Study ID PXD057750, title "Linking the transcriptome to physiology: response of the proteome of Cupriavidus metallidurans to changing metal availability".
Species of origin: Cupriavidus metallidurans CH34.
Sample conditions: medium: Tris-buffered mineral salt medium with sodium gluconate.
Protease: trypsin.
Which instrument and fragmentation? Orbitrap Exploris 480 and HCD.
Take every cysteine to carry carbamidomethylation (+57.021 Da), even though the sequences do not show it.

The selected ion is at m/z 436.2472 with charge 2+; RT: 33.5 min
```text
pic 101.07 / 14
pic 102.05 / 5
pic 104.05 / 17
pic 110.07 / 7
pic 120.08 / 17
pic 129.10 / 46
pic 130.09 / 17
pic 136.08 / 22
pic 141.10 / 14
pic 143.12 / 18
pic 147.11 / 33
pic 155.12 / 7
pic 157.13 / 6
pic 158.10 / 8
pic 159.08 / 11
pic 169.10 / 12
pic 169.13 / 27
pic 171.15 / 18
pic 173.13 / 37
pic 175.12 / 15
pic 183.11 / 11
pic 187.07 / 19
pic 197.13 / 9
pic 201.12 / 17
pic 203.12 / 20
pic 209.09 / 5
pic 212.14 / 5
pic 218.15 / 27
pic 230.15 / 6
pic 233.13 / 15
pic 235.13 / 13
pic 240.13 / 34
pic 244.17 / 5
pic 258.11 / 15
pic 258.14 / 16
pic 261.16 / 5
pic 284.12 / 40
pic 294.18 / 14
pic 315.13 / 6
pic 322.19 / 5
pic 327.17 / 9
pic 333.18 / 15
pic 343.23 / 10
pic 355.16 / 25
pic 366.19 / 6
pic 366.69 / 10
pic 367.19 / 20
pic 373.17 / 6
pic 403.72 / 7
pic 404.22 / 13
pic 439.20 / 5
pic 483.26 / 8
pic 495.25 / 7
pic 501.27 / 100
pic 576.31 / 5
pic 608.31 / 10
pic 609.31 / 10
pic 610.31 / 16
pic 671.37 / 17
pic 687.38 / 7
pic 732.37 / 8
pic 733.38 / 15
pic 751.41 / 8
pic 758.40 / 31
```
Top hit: LSGIPADAK
Probability correct: 99%
PTMs: none
Molecular formula: C38H66N10O13
Theoretical neutral mass: 870.4811 Da
Intensity explained: 50%
Source protein: oligopeptidase A (prlC, Q1LP49)
Taxon: Cupriavidus metallidurans
Precursor neutral mass: 870.480 Da
Peaks accounted for: 129.10 = y1-18; 130.09 = y1-17; 147.11 = y1; 173.13 = a2; 183.11 = b2-18; 201.12 = b2; 218.15 = y2; 230.15 = a3; 240.13 = b3-18; 258.11 = internal-ADA; 258.14 = b3; 284.12 = internal-PAD; 333.18 = y3; 355.16 = internal-PADA; 404.22 = y4; 483.26 = y5-18; 501.27 = y5; 671.37 = y7; 758.40 = y8